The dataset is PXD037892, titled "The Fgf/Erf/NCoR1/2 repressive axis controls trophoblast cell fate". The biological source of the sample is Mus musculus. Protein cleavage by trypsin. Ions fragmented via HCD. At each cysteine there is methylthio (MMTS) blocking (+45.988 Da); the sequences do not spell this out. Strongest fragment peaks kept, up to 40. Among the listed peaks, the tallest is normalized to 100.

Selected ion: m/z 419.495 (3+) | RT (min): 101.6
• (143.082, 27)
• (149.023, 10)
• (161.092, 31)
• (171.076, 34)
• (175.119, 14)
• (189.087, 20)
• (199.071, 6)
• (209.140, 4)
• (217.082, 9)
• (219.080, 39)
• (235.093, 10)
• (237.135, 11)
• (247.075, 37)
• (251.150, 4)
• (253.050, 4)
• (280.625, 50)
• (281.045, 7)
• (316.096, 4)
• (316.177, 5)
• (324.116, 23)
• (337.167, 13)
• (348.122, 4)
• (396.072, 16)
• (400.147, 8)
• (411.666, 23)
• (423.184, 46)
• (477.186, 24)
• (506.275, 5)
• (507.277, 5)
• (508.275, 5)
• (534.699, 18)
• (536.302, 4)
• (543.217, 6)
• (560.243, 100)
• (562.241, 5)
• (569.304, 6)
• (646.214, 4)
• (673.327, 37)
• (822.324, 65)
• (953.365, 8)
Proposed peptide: STDMCIHVCR
How sure: 99%
Mods: only the fixed ones
Calculated mass: 1255.4640 Da
Explained intensity: 88%
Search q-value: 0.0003
Specificity: one end was not made by the enzyme
Order taken from the database: S1-T2
Fragment ions: 161.092 [a2], 171.076 [b2-H2O], 175.119 [y1], 189.087 [b2], 199.071 [internal TD-H2O], 209.140 [internal HV-CO], 217.082 [internal TD], 219.080 [internal DM-CO], 237.135 [internal HV], 247.075 [internal DM], 251.150 [internal IH], 253.050 [internal MC-CO], 280.625 [y4(2+)], 281.045 [internal MC], 324.116 [y2], 337.167 [y5(2+)], 348.122 [internal TDM], 396.072 [internal DMC], 400.147 [internal CIH], 411.666 [y6(2+)], 423.184 [y3], 477.186 [y7(2+)], 534.699 [y8(2+)], 543.217 [y4-NH3], 560.243 [y4], 673.327 [y5], 822.324 [y6], 953.365 [y7]